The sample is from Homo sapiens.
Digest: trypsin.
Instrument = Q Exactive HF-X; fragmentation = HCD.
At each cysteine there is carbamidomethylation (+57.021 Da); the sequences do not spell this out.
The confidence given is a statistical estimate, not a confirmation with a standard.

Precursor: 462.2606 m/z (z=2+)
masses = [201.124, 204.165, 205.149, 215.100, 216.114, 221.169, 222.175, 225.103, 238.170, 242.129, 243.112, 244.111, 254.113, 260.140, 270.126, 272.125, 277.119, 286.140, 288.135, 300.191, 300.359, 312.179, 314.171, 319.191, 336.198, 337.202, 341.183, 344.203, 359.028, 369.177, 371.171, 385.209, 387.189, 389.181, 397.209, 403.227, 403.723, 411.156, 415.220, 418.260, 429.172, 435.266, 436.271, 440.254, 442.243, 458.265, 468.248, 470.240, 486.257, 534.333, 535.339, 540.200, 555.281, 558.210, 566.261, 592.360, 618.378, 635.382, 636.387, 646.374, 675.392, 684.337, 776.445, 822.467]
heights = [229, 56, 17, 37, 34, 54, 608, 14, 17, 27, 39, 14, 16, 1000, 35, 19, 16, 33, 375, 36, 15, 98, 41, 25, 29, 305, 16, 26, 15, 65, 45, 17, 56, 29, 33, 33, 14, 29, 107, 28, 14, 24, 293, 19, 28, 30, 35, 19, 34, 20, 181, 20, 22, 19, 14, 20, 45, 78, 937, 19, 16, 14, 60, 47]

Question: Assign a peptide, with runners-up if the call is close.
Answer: TWTVVDAK[Label:2H(4)] - near certain

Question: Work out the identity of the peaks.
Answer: 201.124 [internal-TV], 204.165 [y2-H2O+], 205.149 [y2-NH3+], 222.175 [y2+], 260.140 [a2+], 270.126 [b2-H2O+], 286.140 [internal-VDA], 288.135 [b2+], 300.191 [internal-TVV], 314.171 [internal-VVD], 319.191 [y3-H2O+], 337.202 [y3+], 371.171 [b3-H2O+], 385.209 [internal-VVDA], 389.181 [b3+], 403.227 [y7-NH3++], 415.220 [internal-TVVD], 418.260 [y4-H2O+], 436.271 [y4+], 470.240 [b4-H2O+], 535.339 [y5+], 618.378 [y6-H2O+], 636.387 [y6+], 684.337 [b6-H2O+], 822.467 [y7+]

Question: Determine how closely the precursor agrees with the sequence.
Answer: The theoretical m/z is 462.2604, which gives an error of +0.5 ppm.

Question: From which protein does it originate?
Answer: X-ray repair cross-complementing protein 5 (XRCC5, P13010), residues 275 to 282.

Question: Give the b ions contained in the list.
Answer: b2 and b3.

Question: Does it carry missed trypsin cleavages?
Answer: The peptide contains none.